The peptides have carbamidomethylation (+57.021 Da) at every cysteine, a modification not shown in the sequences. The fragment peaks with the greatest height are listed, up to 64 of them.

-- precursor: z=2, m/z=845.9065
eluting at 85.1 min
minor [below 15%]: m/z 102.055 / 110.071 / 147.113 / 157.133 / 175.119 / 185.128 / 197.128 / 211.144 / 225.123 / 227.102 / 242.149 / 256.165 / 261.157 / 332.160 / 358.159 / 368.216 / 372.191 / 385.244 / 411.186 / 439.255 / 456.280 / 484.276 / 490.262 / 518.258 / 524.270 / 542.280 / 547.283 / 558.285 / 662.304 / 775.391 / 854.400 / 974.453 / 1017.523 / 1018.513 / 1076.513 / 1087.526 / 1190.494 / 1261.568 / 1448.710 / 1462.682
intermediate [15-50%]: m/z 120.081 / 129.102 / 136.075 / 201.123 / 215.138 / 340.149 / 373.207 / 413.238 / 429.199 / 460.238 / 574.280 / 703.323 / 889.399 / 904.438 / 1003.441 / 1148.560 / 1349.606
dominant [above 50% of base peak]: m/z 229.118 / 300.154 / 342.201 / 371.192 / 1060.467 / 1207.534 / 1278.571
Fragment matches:
1060.467 → y9
1207.534 → y10
1278.571 → y11
371.192 → int. DLAA
229.118 → b2
300.154 → int. DLA
342.201 → b3
373.207 → y3
120.081 → immonium F
1349.606 → y12
129.102 → y1-H2O
703.323 → y6
201.123 → a2
1003.441 → y8
889.399 → y7
413.238 → b4
574.280 → y5
460.238 → y4
147.113 → y1
256.165 → int. LAA
185.128 → int. LA
484.276 → b5
385.244 → a4
157.133 → int. LA-CO
227.102 → int. PE
1462.682 → y13
102.055 → immonium E
456.280 → a5
Candidate: IDLAAFGNWENSPEK (confidence 99%)
PTMs: none | Molecular formula: C76H111N19O25 | Error: -0.8 ppm | Matched intensity: 69% | Cleavages seen: 12 of 14 | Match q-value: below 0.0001 | Measured neutral mass: 1689.798 Da

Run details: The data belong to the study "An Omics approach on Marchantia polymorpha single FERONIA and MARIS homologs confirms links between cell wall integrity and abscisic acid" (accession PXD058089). The biological material was derived from Marchantia polymorpha. Enzyme: trypsin. MS2 spectra: HCD, acquired on Q Exactive Plus.